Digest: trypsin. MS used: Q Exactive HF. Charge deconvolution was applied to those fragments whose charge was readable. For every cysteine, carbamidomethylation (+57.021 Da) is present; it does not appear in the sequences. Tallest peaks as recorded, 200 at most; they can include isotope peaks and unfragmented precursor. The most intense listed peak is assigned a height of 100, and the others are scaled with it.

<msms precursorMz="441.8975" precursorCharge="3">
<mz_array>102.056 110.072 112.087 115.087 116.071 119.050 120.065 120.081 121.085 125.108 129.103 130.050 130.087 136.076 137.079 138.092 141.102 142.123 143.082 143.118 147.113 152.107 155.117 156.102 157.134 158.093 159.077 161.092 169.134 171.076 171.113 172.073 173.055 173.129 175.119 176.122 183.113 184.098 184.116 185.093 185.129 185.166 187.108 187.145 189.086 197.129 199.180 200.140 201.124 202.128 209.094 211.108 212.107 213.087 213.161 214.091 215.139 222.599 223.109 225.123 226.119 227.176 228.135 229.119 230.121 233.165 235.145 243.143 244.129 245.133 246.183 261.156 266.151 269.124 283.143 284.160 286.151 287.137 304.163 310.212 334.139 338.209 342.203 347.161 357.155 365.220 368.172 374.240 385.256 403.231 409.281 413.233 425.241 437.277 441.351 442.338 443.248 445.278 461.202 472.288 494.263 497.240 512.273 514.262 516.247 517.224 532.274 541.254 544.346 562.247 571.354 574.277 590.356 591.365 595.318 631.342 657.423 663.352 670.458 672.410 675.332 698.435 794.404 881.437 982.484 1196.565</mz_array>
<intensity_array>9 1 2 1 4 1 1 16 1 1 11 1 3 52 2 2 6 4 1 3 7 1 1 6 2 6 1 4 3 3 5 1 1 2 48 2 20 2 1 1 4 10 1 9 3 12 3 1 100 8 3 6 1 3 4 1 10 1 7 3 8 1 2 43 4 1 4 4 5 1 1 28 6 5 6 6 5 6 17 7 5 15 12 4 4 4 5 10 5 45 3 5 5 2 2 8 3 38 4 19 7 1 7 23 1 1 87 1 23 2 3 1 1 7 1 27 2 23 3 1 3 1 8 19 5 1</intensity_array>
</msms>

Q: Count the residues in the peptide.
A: It has 11 residues.

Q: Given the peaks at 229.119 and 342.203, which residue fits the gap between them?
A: That is a gap of 113.084, so it matches leucine or isoleucine (L/I) (residue mass 113.084).

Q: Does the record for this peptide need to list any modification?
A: No reportable modification.

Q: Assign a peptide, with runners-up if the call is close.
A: DLLTSYVEVER - 99%

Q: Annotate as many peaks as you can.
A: {"102.06": "imm. E", "112.09": "imm. R-NH3", "136.08": "imm. Y", "137.08": "imm. Y 13C", "158.09": "y1-NH3+", "161.09": "int(TS-CO)", "171.08": "int(TS-H2O)", "175.12": "y1+", "176.12": "y1+ 13C", "187.15": "int(LT-CO)", "189.09": "int(TS)", "197.13": "int(LT-H2O)", "199.18": "int(LL-CO)", "201.12": "a2+", "202.13": "a2+ 13C", "211.11": "b2-H2O+", "215.14": "int(LT)", "227.18": "int(LL)", "229.12": "b2+", "230.12": "b2+ 13C", "286.15": "y2-H2O+", "287.14": "y2-NH3+", "304.16": "y2+", "342.20": "b3+", "403.23": "y3+", "425.24": "b4-H2O+", "512.27": "b5-H2O+", "514.26": "y4-H2O+", "532.27": "y4+", "631.34": "y5+", "675.33": "b6-H2O+", "794.40": "y6+", "881.44": "y7+", "982.48": "y8+"}

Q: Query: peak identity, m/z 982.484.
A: Peak at m/z 982.484, assigned y8+: the last 8 residues (TSYVEVER), charge 1+.

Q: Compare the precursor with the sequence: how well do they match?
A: By calculation the m/z is 441.8979, which means an error of -0.8 ppm.

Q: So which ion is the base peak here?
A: The peak at m/z 201.124 belongs to a2+, i.e. the first 2 residues (DL), charge 1+, minus CO.

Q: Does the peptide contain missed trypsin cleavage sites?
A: None were missed.